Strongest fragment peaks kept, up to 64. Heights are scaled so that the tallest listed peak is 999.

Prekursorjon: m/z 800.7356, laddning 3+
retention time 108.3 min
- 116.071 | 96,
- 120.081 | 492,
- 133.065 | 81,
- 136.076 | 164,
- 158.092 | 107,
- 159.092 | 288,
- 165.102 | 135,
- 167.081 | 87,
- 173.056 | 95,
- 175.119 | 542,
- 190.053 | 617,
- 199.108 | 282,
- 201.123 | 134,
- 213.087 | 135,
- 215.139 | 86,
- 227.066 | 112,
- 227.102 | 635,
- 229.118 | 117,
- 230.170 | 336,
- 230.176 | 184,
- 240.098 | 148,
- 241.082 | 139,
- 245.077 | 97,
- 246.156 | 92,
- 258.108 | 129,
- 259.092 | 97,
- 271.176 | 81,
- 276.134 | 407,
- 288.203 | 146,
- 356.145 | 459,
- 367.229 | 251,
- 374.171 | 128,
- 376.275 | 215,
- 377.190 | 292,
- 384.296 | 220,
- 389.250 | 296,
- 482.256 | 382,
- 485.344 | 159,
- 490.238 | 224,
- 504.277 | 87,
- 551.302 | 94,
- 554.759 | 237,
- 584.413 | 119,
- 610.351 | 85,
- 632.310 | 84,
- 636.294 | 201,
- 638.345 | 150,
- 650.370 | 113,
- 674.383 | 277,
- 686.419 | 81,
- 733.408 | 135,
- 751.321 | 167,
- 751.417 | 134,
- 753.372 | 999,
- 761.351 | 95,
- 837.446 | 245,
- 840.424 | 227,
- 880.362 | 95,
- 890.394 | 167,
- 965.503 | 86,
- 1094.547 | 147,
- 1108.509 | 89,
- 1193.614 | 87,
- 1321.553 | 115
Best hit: [TMT6plex]-HN[Deamidated]GVDPEEVVEQYGIDTIR
Confidence in the match: confident, 99%
Chemical formula: C101[13C]4H163N26[15N]O37; Error: +1.7 ppm; Explained intensity: 44%; Bonds covered: 15 of 18; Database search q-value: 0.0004; Protein match: Leucine--tRNA ligase, mitochondrial (LARS2, Q15031); Precursor neutral mass: 2399.185 Da; Order not fixed by the main ion series: G3-V4, P6-E7, G14-I15
Labelled peaks:
y1	175.119
y2	288.203
y3	389.250
y4	504.277
y6	674.383
y7	837.446
y8	965.503
y9	1094.547
y10	1193.614
b1	367.229
b2	482.256
b4	638.345
b5	753.372
b5(2+)	377.190
b7(2+)	490.238
b8	1108.509
b8(2+)	554.759
y1-NH3	158.092
y2-NH3	271.176
a4	610.351
int. PEE	356.145
Imm-Y	136.076
cleaved tag	230.170

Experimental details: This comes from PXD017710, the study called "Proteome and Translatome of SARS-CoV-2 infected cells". Sample from Homo sapiens. The sample: run type: fraction series; material: cells; fraction: 1. The sample was digested using trypsin. Spectra were recorded on Q Exactive HF using HCD fragmentation.